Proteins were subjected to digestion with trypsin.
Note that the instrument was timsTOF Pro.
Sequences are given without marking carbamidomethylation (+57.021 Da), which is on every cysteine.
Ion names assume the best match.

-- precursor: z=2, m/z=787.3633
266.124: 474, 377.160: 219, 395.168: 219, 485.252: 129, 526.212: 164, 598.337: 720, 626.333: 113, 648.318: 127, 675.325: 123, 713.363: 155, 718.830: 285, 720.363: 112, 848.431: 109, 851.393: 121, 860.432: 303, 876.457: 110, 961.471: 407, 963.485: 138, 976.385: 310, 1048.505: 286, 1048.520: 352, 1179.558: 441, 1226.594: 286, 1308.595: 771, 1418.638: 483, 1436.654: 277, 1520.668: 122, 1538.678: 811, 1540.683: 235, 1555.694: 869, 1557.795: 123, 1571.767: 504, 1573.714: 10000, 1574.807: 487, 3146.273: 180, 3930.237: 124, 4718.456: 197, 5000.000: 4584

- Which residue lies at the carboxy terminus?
  R = arginine.

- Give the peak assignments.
  1573.714 parent
1308.595 y10
598.337 y4
1418.638 y11-H2O
266.124 b2
1179.558 y9
961.471 y7
976.385 b8
860.432 y6
718.830 y11^2
1436.654 y11
395.168 b3
377.160 b3-H2O
713.363 y5
485.252 y3

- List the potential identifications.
  - HQEM(+15.99)ATFDLYFR (99%)

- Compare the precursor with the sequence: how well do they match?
  Referenced to the computed m/z of 787.3588, the error is +5.7 ppm.

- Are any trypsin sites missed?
  No site was missed.

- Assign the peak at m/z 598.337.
  The signal at m/z 598.337 corresponds to y4, namely the last 4 residues (LYFR), charge 1+.

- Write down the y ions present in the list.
  y3, y4, y5, y6, y7, y9, y10 and y11.